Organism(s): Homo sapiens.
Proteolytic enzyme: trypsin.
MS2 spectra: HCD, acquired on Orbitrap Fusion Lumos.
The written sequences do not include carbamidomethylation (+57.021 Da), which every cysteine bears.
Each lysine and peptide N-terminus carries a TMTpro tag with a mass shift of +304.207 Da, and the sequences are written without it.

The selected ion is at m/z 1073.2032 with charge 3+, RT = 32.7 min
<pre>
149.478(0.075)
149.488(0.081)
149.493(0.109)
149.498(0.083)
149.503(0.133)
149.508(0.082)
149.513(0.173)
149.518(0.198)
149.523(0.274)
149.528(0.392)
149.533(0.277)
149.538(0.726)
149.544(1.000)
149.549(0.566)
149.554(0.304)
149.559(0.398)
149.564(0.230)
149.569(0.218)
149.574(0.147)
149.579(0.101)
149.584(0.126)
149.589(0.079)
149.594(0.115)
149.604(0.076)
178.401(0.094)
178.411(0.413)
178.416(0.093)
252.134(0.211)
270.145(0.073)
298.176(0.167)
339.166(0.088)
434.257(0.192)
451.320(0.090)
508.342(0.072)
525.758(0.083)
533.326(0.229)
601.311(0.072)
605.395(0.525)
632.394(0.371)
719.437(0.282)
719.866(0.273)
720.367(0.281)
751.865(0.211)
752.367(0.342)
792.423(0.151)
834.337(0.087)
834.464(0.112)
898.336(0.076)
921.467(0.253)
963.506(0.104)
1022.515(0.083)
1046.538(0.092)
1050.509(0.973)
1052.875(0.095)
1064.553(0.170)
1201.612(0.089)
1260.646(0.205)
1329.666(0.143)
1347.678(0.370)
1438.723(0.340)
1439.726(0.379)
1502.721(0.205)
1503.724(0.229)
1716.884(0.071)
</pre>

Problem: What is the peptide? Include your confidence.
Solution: EVVCEEPLSPATVPGM[Oxidation]HTEDNPGK (confidence 99%)

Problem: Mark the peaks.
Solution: 252.13 [internal PAT-H2O] | 270.15 [internal PAT] | 298.18 [internal PLS] | 434.26 [b1] | 451.32 [y1] | 508.34 [y2] | 533.33 [b2] | 601.31 [y8 2+] | 605.40 [y3] | 632.39 [b3] | 719.44 [y4] | 719.87 [y11-CH4SO 2+] | 720.37 [y11-CH4SO 2+ M+1] | 751.87 [y11 2+] | 752.37 [y11 2+ M+1] | 792.42 [b4] | 834.46 [y5] | 921.47 [b5] | 963.51 [y6] | 1022.52 [a6] | 1046.54 [y7-H2O] | 1050.51 [b6] | 1064.55 [y7] | 1201.61 [y8] | 1260.65 [b8] | 1329.67 [b9-H2O] | 1347.68 [b9] | 1438.72 [y11-CH4SO] | 1439.73 [y11-CH4SO M+1] | 1502.72 [y11] | 1503.72 [y11 M+1]

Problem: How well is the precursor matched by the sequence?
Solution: Error in ppm: -1.6 (calculated m/z 1073.2049).